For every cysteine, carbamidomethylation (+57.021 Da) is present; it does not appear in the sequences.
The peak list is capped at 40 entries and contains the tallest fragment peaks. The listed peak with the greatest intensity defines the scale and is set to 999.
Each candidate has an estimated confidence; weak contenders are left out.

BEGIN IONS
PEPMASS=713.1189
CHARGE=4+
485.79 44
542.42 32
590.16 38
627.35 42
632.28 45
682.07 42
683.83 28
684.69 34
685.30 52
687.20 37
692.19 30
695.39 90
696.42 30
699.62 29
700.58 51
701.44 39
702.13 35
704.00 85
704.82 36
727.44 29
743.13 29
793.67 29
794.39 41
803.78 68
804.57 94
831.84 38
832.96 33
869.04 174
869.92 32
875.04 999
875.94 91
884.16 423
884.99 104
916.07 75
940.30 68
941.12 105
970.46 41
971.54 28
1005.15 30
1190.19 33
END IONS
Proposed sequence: NIEKELNELCDEVISLLDN(deam)HLLPK
How sure: 70%
Alternative assignments: none of these, probability 30%
Ion assignments:
mz,ion
682.07,y12++
884.16,y15++
1005.15,y17++
875.04,y22+++
727.44,b6
970.46,b8
485.79,b8++
542.42,b9++
869.04,y22-H2O+++
971.54,b8 iso1

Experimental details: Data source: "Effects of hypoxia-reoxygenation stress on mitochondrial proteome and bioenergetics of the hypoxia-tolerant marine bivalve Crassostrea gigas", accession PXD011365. The sample was sourced from Magallana gigas. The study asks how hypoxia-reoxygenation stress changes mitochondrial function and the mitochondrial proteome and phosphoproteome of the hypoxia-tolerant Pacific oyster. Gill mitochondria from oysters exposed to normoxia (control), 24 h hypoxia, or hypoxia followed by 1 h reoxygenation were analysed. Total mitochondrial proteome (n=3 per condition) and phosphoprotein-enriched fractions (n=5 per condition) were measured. The sample: material: gill mitochondria; extract: phosphoprotein-enriched mitochondrial proteins. Enzymatic digestion was performed using trypsin. The fragment scans are low resolution (about ±0.5 m/z).